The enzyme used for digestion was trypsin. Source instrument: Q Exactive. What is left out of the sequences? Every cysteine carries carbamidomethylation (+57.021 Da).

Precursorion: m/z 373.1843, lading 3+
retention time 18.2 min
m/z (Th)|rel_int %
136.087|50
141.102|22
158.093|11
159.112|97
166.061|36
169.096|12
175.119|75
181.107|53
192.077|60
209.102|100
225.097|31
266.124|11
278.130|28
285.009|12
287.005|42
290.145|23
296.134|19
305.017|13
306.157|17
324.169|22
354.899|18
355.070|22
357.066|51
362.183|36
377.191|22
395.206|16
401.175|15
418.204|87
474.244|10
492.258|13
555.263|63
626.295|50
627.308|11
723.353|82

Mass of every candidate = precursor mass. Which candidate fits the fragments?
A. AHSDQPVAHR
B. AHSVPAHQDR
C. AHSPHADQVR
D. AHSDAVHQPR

B
Matched b and y ions by option: 3 for A, 11 for B, 3 for C and 3 for D.

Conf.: 90%
Labelled peaks: 175.12 y(1); 290.15 y(2); 418.20 y(3); 555.26 y(4); 626.30 y(5); 723.35 y(6); 362.18 y(6) 2+; 209.10 b(2); 296.13 b(3); 395.21 b(4); 492.26 b(5); 158.09 y(1)-NH3; 401.18 y(3)-NH3; 377.19 b(4)-H2O; 474.24 b(5)-H2O; 181.11 a(2); 141.10 PA-CO internal; 169.10 PA internal; 225.10 HS internal; 266.12 HQ internal; 306.16 PAH internal; 324.17 HSV internal